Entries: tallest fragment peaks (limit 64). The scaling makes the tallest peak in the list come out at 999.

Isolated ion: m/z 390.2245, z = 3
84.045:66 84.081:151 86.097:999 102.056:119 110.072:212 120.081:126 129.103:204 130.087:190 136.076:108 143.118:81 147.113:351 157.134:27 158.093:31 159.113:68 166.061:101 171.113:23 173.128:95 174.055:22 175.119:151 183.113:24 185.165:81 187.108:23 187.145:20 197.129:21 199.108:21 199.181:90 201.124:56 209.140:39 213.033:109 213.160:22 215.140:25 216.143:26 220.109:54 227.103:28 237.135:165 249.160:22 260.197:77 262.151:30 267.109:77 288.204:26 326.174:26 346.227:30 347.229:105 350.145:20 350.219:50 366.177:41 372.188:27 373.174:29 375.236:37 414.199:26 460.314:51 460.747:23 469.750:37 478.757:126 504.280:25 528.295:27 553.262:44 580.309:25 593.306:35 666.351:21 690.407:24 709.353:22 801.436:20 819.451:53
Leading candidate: IVHETELSIK, probability 99%
PTMs: none | Monoisotopic mass: 1167.6499 Da | Precursor error: +1.5 ppm | Matched intensity: 69% | Species: Caenorhabditis elegans | Measured neutral mass: 1167.652 Da | Residues whose order the peaks leave open: none
Matched peaks:
86.097 → imm(L/I)
147.113 → y1+
110.072 → imm(H)
129.103 → y1-H2O+
130.087 → y1-NH3+
237.135 → int VH
84.081 → imm(K-NH3)
478.757 → y8++
102.056 → imm(E)
347.229 → y3+
173.128 → int LS-CO
185.165 → a2+
267.109 → int HE
260.197 → y2+
84.045 → imm(E-H2O)
201.124 → int LS
819.451 → y7+
460.314 → y4+
350.219 → b3+
366.177 → int VHE
209.140 → int VH-CO
469.750 → y8-H2O++
528.295 → y9++
580.309 → b5+
183.113 → int LS-H2O
690.407 → y6+
213.160 → b2+
709.353 → b6+
801.436 → y7-H2O+

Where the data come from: The study's record names Caenorhabditis elegans and Homo sapiens. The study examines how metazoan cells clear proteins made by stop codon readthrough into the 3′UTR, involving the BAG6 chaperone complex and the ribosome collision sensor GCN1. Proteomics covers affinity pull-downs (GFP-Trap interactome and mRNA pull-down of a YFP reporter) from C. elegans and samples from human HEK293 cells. The sample was digested using trypsin. Precursors were fragmented using HCD; instrument: Q Exactive HF.